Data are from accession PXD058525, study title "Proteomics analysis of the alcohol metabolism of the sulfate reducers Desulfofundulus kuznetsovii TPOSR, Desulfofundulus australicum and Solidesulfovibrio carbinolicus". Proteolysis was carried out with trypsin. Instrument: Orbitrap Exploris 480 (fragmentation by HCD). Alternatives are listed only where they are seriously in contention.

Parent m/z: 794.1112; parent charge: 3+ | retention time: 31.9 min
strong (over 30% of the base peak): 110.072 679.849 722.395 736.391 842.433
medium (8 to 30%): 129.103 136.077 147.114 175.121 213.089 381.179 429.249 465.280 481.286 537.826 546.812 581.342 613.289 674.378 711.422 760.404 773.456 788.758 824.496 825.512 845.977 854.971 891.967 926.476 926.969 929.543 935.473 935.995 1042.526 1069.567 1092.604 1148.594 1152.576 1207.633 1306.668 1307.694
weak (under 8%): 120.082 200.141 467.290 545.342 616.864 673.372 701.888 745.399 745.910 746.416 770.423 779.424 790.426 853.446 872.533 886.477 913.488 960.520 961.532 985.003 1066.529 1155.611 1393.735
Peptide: GRDVGLIIHLSASTSLSPFPNAK
Match confidence: almost certain, 99%
Modified residues: none
Chemical formula: C106H174N30O32
Calculated monoisotopic mass: 2379.2910 Da
Error: +8.7 ppm
Share of listed intensity explained: 29%
Annotation: 147.114 is y1, 429.249 is y4, 673.372 is y6, 760.404 is y7, 960.520 is y9, 1148.594 is y11, 1306.668 is y13, 711.422 is b7, 824.496 is b8, 481.286 is b9++, 537.826 is b10++, 581.342 is b11++, 616.864 is b12++, 129.103 is y1-H2O, 200.141 is y2-H2O, 701.888 is b14-H2O++, 745.910 is b15-NH3++, 845.977 is b17-NH3++, 110.072 is immonium H, 120.082 is immonium F, 746.416 is b15-NH3++ 13C
Another precursor seems to contribute: TRDERPLAAGYAGIPDVSVDYGVVEKLER/4 at m/z 794.67, with 175.121 is y1, 545.342 is y4, 773.456 is y6, 929.543 is y8, 1207.633 is y10, 1393.735 is y12